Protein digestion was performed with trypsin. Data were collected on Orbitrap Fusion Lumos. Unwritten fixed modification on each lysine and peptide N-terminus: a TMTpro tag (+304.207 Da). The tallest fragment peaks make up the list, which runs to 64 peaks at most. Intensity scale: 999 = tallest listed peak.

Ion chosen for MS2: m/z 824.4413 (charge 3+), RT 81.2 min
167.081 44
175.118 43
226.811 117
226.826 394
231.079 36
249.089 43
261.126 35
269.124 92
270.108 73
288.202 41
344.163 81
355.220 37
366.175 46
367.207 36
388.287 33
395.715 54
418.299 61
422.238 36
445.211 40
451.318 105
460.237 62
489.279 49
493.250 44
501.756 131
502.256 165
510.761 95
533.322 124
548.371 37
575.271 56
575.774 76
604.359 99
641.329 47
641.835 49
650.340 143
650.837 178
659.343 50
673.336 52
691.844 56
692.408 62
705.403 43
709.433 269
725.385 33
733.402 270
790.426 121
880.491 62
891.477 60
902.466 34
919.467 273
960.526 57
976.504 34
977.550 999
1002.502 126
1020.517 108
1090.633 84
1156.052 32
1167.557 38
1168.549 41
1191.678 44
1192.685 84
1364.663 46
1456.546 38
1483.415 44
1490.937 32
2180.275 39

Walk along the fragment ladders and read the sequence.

A neutral mass of 2470.302 Da follows from the precursor at m/z 824.4413 with charge 3+.

y series, read from the C-terminus, starting from water plus a proton (19.018):
y1 175.118: +156.100 = R
y2 288.202: +113.084 = L/I
y ion 709.433: +421.231 = an unresolved gap
y ion 880.491: +171.058 = a gap (could be G + N, in either order)
y ion 977.550: +97.059 = P
y ion 1090.633: +113.083 = L/I
y ion 1191.678: +101.045 = T
Beyond the last y ion, up to the whole peptide (MH+): 1279.63 = an unresolved gap

b ladder as read from the N-terminus, with a proton (1.007) as the base:
b1 418.299: +417.292 = L/I with the terminal +304.21
b2 533.322: +115.023 = D
b3 604.359: +71.037 = A
b4 733.402: +129.043 = E
b5 790.426: +57.024 = G
b6 919.467: +129.041 = E
b7 1020.517: +101.050 = T
b8 1167.557: +147.040 = M(+15.99)

Across the two ladders, b 1167.557 to the complement of y 1191.678: 113.08 = L/I

Combined: LDAEGETM[Oxidation]LTLP(171.058 Da)(421.231 Da)LR. These steps give only the mass of each gap. L stands for leucine or isoleucine, which have the same mass.

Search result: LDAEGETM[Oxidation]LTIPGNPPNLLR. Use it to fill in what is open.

- GN: calculated 171.064, observed 171.058
- PPNL: calculated 421.233, observed 421.231
Total: 2470.306 Da calculated, 2470.302 Da from the precursor.

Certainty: high
Ion assignments: [(175.118, "y(1)"), (231.079, "int(TM[Oxidation]-H2O)"), (249.089, "int(TM[Oxidation])"), (261.126, "int(M[Oxidation]L)"), (269.124, "int(PGN)"), (288.202, "y(2)"), (355.220, "y(6)²⁺"), (366.175, "int(PGNP)"), (418.299, "b(1)"), (422.238, "int(PPNL)"), (489.279, "y(9)²⁺"), (533.322, "b(2)"), (604.359, "b(3)"), (692.408, "y(6)-NH3"), (705.403, "a(4)"), (709.433, "y(6)"), (733.402, "b(4)"), (790.426, "b(5)"), (880.491, "y(8)"), (891.477, "a(6)"), (919.467, "b(6)"), (960.526, "y(9)-NH3"), (977.550, "y(9)"), (1002.502, "b(7)-H2O"), (1020.517, "b(7)"), (1090.633, "y(10)"), (1167.557, "b(8)"), (1191.678, "y(11)")]